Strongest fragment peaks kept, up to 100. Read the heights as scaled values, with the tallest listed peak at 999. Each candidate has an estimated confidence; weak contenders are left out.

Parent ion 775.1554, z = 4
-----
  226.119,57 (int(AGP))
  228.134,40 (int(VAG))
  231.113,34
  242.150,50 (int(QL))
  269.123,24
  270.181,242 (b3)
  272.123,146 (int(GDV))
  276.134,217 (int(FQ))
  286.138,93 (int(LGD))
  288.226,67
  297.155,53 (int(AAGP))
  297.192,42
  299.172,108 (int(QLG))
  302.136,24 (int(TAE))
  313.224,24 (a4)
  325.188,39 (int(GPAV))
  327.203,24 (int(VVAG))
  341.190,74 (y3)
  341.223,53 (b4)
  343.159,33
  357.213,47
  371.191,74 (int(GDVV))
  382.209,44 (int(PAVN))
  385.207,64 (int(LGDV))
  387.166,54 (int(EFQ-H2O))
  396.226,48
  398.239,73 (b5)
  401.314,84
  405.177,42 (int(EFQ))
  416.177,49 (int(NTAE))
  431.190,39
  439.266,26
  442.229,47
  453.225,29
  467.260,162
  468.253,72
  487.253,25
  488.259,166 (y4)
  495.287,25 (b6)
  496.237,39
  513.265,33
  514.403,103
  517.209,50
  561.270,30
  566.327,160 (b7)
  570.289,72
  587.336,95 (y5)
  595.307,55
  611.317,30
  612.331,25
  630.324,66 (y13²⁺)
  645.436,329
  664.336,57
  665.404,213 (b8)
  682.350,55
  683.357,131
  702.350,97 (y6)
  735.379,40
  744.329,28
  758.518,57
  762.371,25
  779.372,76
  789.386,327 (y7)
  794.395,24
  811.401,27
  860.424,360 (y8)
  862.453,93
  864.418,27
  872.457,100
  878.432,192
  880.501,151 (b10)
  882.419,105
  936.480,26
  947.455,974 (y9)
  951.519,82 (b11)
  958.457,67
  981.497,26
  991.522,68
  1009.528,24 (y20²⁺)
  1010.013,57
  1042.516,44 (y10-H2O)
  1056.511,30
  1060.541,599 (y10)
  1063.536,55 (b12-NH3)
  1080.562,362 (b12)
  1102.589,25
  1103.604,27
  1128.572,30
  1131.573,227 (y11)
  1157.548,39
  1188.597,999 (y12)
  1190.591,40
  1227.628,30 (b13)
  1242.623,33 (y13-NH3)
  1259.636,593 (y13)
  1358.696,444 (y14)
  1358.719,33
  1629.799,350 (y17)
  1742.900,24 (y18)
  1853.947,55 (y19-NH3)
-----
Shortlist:
#1 VVAAGPAVNTAEFQLGDVVAGALSASDVFHGK (0.99)
Modifications: none; Calculated monoisotopic mass: 3096.5880 Da; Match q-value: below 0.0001; Taxon: Sordaria macrospora

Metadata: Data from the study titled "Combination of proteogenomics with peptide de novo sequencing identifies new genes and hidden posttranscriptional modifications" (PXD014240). The specimen is from Sordaria macrospora. Experimental condition: strain: R19027 (wild type); genotype: wild type; genome: PRJNA391581; material: mycelium; time: 7 days; medium: BMM liquid medium; method: trypsin digestion, pH 8. Protease used: trypsin.